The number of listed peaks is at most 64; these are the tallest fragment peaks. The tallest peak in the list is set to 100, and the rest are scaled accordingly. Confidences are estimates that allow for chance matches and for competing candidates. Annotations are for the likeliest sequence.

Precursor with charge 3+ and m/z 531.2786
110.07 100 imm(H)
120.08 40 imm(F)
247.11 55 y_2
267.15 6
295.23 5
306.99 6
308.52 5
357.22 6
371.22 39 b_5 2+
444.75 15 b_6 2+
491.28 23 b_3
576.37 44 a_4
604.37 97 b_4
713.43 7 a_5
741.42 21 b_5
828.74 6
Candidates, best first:
- [TMT6plex]-FGGLHFFNPVPM (prob. 90%)
Modifications: a TMT 6/10/11-plex tag on the N-terminus; Formula: C75[13C]4H111N16[15N]O16S; Error: -5.0 ppm; Backbone bonds with an ion: 5 of 11; Protein: Hydroxyacyl-coenzyme A dehydrogenase, mitochondrial (hadh, Q6DI22); Position in protein: 161-172; Species: Danio rerio; Measured neutral mass: 1590.814 Da; Specificity: one end was not made by the enzyme; Order not fixed by the main ion series: F1-G3, F7-V10, P11-M12

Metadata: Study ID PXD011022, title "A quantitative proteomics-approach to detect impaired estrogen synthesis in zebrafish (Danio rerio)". Sample: Danio rerio. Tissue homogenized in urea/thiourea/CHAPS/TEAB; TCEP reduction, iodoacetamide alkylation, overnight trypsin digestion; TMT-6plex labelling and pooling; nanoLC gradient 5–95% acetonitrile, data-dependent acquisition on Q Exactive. Sample conditions: material: liver; time: 21 days exposure. Cleavage enzyme: trypsin. Measurements were performed with Q Exactive as the instrument.